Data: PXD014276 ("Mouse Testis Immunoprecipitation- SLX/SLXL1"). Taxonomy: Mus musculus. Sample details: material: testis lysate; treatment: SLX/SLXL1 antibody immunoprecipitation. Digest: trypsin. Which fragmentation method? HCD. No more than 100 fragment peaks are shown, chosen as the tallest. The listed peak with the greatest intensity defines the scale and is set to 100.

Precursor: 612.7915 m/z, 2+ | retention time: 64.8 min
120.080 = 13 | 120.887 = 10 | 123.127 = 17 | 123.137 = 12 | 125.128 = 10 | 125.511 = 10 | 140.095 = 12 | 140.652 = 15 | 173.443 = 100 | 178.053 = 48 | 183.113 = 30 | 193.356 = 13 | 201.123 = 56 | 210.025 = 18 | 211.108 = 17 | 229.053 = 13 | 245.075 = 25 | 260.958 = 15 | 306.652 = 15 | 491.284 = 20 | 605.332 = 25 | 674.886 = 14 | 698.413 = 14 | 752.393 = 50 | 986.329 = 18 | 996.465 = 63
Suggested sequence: EVDEFNSSGLK
Assignment confidence: 90%
Calculated mass: 1223.5670 Da
Explained intensity: 37%
Cleavages seen: 4 of 10
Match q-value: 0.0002
Protein: LY6/PLAUR domain containing 9 (Lypd9, Q8C5Z9)
Residues: 36-46
Protein's organism: Mus musculus
Ion assignments: imm F = 120.080, a2+ = 201.123, b2-H2O+ = 211.108, y5+ = 491.284, y6+ = 605.332, y7+ = 752.393, y9+ = 996.465